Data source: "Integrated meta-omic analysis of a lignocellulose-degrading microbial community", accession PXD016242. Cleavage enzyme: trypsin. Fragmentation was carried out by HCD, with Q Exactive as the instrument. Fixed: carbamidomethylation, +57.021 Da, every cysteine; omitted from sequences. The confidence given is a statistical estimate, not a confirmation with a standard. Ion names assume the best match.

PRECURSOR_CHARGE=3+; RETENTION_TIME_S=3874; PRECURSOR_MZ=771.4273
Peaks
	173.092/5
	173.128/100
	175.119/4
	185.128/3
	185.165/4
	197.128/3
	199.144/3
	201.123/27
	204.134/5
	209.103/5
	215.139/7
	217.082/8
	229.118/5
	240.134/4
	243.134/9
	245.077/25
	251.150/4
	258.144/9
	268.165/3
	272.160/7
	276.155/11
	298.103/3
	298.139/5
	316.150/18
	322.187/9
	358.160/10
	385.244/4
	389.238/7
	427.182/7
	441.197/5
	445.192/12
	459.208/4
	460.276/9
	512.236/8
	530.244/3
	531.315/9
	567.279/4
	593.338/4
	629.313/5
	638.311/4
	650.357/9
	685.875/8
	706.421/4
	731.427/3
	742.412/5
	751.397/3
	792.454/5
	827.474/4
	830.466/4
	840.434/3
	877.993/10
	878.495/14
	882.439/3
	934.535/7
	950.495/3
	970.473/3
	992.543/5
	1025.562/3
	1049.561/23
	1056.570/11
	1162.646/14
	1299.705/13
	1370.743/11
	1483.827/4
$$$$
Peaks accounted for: y2 276.155, y3 389.238, y4 460.276, y5 531.315, y7 731.427, y8 878.495, y10 992.543, y11 1049.561, y12 1162.646, y13 1299.705, y13^2+ 650.357, y14 1370.743, y14^2+ 685.875, y15 1483.827, y15^2+ 742.412, y17^2+ 827.474, y18^2+ 877.993, y19^2+ 934.535, y21^2+ 1056.570, b2 201.123, b3 316.150, b4 445.192, y2-18 258.144, b3-18 298.139, b4-18 427.182, a2 173.128, int TA 173.092, int IA 185.128, int LT-18 197.128, int AH 209.103, int LT 215.139, int DE-28 217.082, int ID 229.118, int EL 243.134, int DE 245.077, int HL 251.150, int TAV 272.160, int IAH 322.187, int IDE 358.160, int LTAV 385.244, int DELT 459.208
Call: SIDELTAVIAHLGGGFSIAALEK
Confidence in the match: fairly high
Also possible: nothing close
Mods: none
Elemental formula: C104H170N26O33
Calculated mass: 2311.2424 Da
Precursor error: +7.7 ppm
Backbone bonds with an ion: 17 of 22
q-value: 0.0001
Source protein: Probable butyrate kinase (buk, B5Y8N0)
Location: 181-203
Taxon: Coprothermobacter proteolyticus
Measured neutral mass: 2311.260 Da